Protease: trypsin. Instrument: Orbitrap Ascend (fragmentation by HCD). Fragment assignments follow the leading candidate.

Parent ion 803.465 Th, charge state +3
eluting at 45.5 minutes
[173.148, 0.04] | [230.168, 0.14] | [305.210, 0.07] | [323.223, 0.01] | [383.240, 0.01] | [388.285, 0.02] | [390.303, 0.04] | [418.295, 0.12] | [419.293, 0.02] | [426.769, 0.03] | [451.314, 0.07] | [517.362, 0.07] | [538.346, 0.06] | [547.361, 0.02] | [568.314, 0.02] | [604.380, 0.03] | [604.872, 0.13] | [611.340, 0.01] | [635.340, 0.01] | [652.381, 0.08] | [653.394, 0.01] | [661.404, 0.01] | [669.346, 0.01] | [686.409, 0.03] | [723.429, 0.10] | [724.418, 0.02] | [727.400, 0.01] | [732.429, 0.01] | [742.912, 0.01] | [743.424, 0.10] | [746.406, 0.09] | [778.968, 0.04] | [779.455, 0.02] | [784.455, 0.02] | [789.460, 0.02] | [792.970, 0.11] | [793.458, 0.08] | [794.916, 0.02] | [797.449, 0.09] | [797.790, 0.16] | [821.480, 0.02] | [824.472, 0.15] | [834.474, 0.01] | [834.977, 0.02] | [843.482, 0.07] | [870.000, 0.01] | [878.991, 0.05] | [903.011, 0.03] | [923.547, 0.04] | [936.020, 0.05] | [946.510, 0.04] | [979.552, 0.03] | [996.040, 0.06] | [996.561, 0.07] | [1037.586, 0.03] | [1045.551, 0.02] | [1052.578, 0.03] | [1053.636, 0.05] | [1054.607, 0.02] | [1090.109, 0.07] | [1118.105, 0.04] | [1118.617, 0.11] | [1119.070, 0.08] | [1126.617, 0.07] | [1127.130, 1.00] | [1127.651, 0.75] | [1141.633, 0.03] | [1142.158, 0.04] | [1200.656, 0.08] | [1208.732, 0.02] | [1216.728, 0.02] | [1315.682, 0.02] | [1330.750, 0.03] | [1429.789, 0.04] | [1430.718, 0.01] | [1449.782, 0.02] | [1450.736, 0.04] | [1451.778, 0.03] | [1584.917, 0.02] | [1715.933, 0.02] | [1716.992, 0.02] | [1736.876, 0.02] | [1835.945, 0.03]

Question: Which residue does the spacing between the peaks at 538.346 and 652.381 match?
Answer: Spacing 114.035 -> asparagine (N), residue mass 114.043.

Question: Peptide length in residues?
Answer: Peptide length = 14 residues.

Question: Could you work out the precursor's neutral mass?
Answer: 2407.373 Da, which is the difference m/z − 1.00728 multiplied by 3.

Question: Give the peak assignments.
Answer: 451.314 y1 +K(tmtpro), 538.346 y2 +S, 652.381 y3 +N, 723.429 y4 +A, 824.472 y5 +T, 923.547 y6 +V, 1037.586 y7 +N, 1200.656 y8 +Y, 1315.682 y9 +D, 903.011 y11++ +GK(tmtpro), 946.510 y12++ +S, 996.040 y13++ +V, 418.295 b1 +(tmtpro)-I, 517.362 b2 +V, 661.404 b4 +SG, 547.361 b5++ +K(tmtpro), 1208.732 b6 +D, 604.872 b6++, 686.409 b7++ +Y, 743.424 b8++ +N, 1584.917 b9 +V, 792.970 b9++, 843.482 b10++ +T, 878.991 b11++ +A, 936.020 b12++ +N, 979.552 b13++ +S, 784.455 b9-NH3++, 834.474 b10-H2O++, 834.977 b10-NH3++, 870.000 b11-H2O++, 390.303 a1, 797.449 p-H2O+++, 797.790 p-NH3+++, 305.210 tag ion

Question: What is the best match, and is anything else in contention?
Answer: (tmtpro)-IVSGK(tmtpro)DYNVTANSK(tmtpro)
Est. probability: 0.99

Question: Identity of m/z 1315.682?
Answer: For m/z 1315.682, the assignment is y9: the last 9 residues (DYNVTANSK), charge 1+.

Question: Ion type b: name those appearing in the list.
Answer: b1, b2, b4, b5, b6, b7, b8, b9, b10, b11, b12 and b13.

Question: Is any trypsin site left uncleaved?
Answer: Yes, 1; the enzyme did not cut after K5.

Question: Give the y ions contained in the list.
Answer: y1, y2, y3, y4, y5, y6, y7, y8, y9, y11, y12 and y13.